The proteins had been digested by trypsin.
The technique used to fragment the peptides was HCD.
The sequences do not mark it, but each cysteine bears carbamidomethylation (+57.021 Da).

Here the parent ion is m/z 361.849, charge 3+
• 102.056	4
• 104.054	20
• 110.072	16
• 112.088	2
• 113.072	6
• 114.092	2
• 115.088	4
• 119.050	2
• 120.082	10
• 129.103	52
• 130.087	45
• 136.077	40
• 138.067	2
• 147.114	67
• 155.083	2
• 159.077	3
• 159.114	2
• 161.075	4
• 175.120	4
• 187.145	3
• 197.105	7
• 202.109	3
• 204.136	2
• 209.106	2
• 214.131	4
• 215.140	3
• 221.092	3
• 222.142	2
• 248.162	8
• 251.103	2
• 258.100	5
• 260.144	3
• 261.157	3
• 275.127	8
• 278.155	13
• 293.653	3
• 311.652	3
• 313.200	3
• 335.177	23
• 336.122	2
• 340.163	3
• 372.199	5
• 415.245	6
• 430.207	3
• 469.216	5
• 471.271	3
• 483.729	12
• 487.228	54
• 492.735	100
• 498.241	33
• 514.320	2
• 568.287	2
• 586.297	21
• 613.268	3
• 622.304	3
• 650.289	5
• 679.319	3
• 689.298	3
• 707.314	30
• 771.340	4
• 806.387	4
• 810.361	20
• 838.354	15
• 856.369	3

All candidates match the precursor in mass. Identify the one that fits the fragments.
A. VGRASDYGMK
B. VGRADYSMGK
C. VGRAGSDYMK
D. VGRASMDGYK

A (VGRASDYGMK). A count of matched b and y ions gives 13 for A, 7 for B, 7 for C and 7 for D.

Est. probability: 99%
Fragment assignments:
104.054: imm M
112.088: imm R-NH3
129.103: a2
130.087: y1-NH3
136.077: imm Y
147.114: y1
159.077: internal-AS
214.131: internal-GR
221.092: internal-YG
260.144: y2-H2O
278.155: y2
293.653: b6 2+
313.200: b3
335.177: y3
336.122: internal-DYG
372.199: internal-GRAS
430.207: internal-RASD
469.216: b9 2+
471.271: b5
483.729: y9-H2O 2+
492.735: y9 2+
498.241: y4
568.287: b6-H2O
586.297: b6
613.268: y5
771.340: y7
806.387: b8